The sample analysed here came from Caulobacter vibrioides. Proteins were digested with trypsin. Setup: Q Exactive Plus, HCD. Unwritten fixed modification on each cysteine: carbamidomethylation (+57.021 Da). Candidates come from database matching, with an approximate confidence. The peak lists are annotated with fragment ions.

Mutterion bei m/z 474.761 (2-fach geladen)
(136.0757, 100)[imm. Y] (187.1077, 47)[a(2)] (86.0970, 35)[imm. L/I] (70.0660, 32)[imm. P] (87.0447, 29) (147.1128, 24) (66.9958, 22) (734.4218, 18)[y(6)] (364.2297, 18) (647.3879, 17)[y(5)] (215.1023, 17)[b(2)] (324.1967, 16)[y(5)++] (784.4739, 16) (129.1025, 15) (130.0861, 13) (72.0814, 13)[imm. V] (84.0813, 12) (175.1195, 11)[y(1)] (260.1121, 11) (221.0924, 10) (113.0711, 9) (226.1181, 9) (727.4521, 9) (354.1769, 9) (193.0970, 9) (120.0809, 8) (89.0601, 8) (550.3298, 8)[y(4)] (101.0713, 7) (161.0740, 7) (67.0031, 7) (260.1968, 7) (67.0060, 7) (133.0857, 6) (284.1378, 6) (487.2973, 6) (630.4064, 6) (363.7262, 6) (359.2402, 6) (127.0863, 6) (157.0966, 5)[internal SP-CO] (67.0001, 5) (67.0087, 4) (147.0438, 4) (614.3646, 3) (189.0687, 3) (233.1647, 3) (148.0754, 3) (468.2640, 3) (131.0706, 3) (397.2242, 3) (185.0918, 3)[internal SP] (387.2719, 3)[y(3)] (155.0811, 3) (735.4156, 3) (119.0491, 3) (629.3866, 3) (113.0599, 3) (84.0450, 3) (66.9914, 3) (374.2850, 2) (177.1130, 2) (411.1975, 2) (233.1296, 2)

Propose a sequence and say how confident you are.
- DVSPYVLR - confident

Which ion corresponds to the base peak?
m/z 136.0757 is assigned as imm. Y, that is, the immonium ion of tyrosine.